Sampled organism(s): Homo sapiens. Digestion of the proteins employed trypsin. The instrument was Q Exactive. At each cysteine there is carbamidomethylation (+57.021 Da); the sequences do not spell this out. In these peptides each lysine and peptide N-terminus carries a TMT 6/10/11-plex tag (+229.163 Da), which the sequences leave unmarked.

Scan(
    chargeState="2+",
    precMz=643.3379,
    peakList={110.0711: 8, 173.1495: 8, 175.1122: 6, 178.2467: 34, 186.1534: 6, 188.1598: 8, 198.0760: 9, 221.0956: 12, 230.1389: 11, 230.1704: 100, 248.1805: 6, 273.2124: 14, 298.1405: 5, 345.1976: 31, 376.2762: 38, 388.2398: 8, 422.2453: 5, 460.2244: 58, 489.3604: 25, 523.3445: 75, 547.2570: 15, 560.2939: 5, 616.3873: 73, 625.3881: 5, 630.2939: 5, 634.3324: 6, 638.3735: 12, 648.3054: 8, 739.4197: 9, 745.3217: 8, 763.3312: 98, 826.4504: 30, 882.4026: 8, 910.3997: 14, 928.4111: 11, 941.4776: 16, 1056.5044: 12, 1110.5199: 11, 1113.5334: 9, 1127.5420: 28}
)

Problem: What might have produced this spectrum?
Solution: DDSTDFK
Estimated confidence: very strong, 99%

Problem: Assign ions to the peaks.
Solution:
230.17 tag ion
763.33 b5
523.34 y2
460.22 b2
376.28 y1
345.20 b1
826.45 y5
941.48 y6
547.26 b3
910.40 b6
638.37 y3
739.42 y4
648.31 b4
882.40 a6
745.32 b5-H2O
634.33 p-H2O^2
630.29 b4-H2O

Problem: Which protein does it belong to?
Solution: Protein phosphatase 1 regulatory subunit 12A (PPP1R12A, O14974), residues 927 to 933.

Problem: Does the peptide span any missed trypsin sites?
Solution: It has none.